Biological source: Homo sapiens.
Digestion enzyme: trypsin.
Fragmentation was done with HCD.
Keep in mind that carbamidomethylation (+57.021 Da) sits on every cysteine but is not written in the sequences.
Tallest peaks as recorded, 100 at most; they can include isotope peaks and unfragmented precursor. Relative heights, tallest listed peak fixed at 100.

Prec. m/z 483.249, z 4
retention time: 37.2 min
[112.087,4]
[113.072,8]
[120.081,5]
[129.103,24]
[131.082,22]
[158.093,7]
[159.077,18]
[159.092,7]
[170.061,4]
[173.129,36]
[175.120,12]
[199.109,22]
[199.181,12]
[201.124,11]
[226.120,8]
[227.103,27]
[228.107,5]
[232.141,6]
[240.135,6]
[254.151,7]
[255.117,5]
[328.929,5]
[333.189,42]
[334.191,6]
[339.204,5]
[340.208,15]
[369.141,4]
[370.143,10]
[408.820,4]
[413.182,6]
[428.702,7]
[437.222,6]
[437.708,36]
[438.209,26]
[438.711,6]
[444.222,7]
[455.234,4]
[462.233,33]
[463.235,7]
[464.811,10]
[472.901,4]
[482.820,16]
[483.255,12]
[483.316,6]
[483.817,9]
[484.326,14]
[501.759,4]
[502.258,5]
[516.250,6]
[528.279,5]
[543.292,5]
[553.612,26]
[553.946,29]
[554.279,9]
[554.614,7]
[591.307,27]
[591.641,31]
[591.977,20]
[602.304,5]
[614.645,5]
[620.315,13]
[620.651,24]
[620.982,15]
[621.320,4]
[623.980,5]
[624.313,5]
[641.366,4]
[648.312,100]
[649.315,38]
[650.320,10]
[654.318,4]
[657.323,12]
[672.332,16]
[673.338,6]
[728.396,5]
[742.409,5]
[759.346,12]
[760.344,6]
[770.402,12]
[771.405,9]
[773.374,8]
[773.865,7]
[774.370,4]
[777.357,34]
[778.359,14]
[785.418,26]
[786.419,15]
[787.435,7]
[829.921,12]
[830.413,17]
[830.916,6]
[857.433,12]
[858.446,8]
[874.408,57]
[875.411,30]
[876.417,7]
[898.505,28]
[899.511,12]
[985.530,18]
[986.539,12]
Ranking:
* ASLLEREEKPEWETGR - confident, 99%
Calculated mass: 1928.9592 Da
Explained intensity: 66%
Bonds covered: 13 of 15
Precursor neutral mass: 1928.967 Da
Residues whose order the peaks leave open: R6-E8
Fragment matches: {"112.087": "R-NH3 immonium", "131.082": "a2", "158.093": "y1-NH3", "159.077": "b2", "159.092": "W immonium", "173.129": "SL-CO internal", "175.120": "y1", "199.109": "PE-CO internal", "201.124": "SL internal", "227.103": "PE internal", "228.107": "PE internal isotope", "232.141": "y2", "254.151": "b3-H2O", "333.189": "y3", "334.191": "y3 isotope", "413.182": "PEW internal", "428.702": "y7-H2O++", "437.708": "y7++", "438.209": "y7++ isotope", "438.711": "y7++ 2nd isotope", "444.222": "y4-H2O", "462.233": "y4", "463.235": "y4 isotope", "472.901": "y11+++", "501.759": "y8++", "502.258": "y8++ isotope", "528.279": "LERE internal", "543.292": "REEK internal", "553.612": "y13+++", "553.946": "y13+++ isotope", "554.279": "y13+++ 2nd isotope", "554.614": "y13+++ 3rd isotope", "591.307": "y14+++", "591.641": "y14+++ isotope", "591.977": "y14+++ 2nd isotope", "620.315": "y15+++", "620.651": "y15+++ isotope", "620.982": "y15+++ 2nd isotope", "621.320": "y15+++ 3rd isotope", "648.312": "y5", "649.315": "y5 isotope", "650.320": "y5 2nd isotope", "759.346": "y6-H2O", "760.344": "y6-H2O isotope", "773.374": "y12++", "777.357": "y6", "778.359": "y6 isotope", "829.921": "y13++", "874.408": "y7", "875.411": "y7 isotope", "876.417": "y7 2nd isotope"}